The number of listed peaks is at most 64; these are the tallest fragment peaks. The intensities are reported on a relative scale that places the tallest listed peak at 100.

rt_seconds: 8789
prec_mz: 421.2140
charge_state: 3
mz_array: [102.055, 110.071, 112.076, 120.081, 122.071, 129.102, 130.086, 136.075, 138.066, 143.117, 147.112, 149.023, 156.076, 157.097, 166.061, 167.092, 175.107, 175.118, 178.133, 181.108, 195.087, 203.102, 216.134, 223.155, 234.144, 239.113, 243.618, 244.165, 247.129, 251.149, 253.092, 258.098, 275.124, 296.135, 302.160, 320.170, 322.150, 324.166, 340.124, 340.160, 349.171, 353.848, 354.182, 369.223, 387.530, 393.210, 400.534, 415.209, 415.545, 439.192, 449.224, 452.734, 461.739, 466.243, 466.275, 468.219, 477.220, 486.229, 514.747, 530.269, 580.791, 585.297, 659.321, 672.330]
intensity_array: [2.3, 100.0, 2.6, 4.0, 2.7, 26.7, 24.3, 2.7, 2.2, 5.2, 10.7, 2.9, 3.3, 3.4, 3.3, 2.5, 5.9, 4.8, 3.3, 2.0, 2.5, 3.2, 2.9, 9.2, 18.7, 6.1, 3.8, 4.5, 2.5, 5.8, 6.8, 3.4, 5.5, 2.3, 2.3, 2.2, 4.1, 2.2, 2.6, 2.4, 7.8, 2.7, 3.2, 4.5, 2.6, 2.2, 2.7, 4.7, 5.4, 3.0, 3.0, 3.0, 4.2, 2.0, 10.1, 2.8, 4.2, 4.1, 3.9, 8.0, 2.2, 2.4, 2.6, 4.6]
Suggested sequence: TTHHISVHN[Deamidated]SK [99%]
PTMs: deamidation on N9; Share of listed intensity explained: 79%; Bond coverage: 10 of 10; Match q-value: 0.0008
Fragment assignments: 110.07 = H immonium; 129.10 = y1-H2O; 130.09 = y1-NH3; 147.11 = y1; 175.11 = a2; 203.10 = b2; 216.13 = y2-H2O; 223.16 = internal HI-CO; 234.14 = y2; 239.11 = b4++; 243.62 = y4++; 247.13 = internal HH-CO; 251.15 = internal HI; 253.09 = internal HN[Deamidated]; 275.12 = internal HH; 322.15 = b3-H2O; 324.17 = internal SVH; 340.12 = internal HN[Deamidated]S; 340.16 = b3; 349.17 = y3; 353.85 = y9+++; 354.18 = y9+++ M+1; 387.53 = y10+++; 393.21 = y7++; 415.21 = prec-H2O+++; 415.55 = prec-H2O+++ M+1; 439.19 = internal SVHN[Deamidated]; 449.22 = a4; 452.73 = y8-H2O++; 461.74 = y8++; 468.22 = y4-H2O; 477.22 = b4; 486.23 = y4; 514.75 = b9++; 530.27 = y9++; 580.79 = y10++; 585.30 = y5; 659.32 = b6-H2O; 672.33 = y6

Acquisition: Sample organism: Brugia malayi. Sample conditions: material: whole worms; time: adult male; treatment: PNGase F deglycosylation in 18O water; extract: total tryptic peptides (no enrichment). The sample was digested using trypsin. MS instrument: Q Exactive.